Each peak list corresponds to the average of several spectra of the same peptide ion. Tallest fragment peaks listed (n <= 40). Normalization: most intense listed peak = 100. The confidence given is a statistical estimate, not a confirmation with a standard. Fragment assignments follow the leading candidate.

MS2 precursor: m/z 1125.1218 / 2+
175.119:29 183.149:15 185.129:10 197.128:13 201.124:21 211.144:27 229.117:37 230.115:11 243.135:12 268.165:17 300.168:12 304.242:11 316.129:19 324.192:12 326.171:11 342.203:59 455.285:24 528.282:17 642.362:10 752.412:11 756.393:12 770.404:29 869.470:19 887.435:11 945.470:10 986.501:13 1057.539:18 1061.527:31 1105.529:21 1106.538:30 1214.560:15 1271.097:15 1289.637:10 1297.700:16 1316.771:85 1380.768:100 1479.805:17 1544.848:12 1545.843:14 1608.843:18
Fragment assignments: y1 175.119; y7 887.435; y8 986.501; y9 1057.539; y11^2 642.362; y12 1380.768; y13 1479.805; y14 1608.843; b2 229.117; b3 342.203; b4 455.285; b6 770.404; b7 869.470; y12-CH4SO 1316.771; b3-H2O 324.192; a2 201.124; int(PL-CO) 183.149; int(LA) 185.129; int(VP) 197.128; int(PL) 211.144; int(LW) 300.168; int(WE) 316.129; int(EVP) 326.171; int(LWEV) 528.282
Potential peptides:
1. EVILWEVPLLAVISEM[+15.9949]VHR (confidence 0.99)
Formula: C104H169N25O28S | Monoisotopic mass: 2248.2290 Da | Cleavages seen: 11 of 18 | Species: Escherichia coli | Order not shown by the fragments: E1-V2, I13-H18

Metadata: The origin of the sample is Escherichia coli. Frag. method: HCD.